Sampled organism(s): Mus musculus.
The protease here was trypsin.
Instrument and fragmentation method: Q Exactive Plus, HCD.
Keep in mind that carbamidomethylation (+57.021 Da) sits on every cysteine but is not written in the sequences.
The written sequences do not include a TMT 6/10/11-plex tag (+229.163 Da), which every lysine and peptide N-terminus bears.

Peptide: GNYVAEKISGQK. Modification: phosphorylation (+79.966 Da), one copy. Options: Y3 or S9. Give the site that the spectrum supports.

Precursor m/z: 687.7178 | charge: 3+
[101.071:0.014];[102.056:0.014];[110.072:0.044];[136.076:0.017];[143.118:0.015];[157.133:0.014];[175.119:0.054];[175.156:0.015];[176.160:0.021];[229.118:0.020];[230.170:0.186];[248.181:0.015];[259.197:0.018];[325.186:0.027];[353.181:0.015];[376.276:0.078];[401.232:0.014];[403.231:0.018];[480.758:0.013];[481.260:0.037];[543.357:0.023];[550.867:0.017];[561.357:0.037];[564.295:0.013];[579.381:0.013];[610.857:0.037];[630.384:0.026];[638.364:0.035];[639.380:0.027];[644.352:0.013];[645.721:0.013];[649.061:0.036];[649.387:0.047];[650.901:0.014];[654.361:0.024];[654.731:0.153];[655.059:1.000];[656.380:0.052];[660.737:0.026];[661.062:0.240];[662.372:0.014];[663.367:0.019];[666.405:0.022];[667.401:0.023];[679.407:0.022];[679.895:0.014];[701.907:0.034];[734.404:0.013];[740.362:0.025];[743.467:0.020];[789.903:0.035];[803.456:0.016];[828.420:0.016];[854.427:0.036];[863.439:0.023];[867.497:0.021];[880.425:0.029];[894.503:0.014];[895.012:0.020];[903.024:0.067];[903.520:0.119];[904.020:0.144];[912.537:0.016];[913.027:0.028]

Modification at S9 explains b7(2+) at 610.857, b8(2+) at 667.401 and b6 at 863.439; modification at Y3 does not. S9 is the modified position, so the peptide reads GNYVAEKIS(ph)GQK.

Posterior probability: 99%
Peak labels:
101.071 → imm. Q
102.056 → imm. E
136.076 → imm. Y
230.170 → whole tag
259.197 → a1
376.276 → y1
401.232 → b2
550.867 → y6-H3PO4(2+)
561.357 → y3
564.295 → b3
610.857 → b7(2+)
630.384 → y4-H3PO4
650.901 → y8-H3PO4(2+)
655.059 → precursor-H3PO4(3+)
663.367 → b4
667.401 → b8(2+)
701.907 → b9-H3PO4(2+)
734.404 → b5
743.467 → y5-H3PO4
863.439 → b6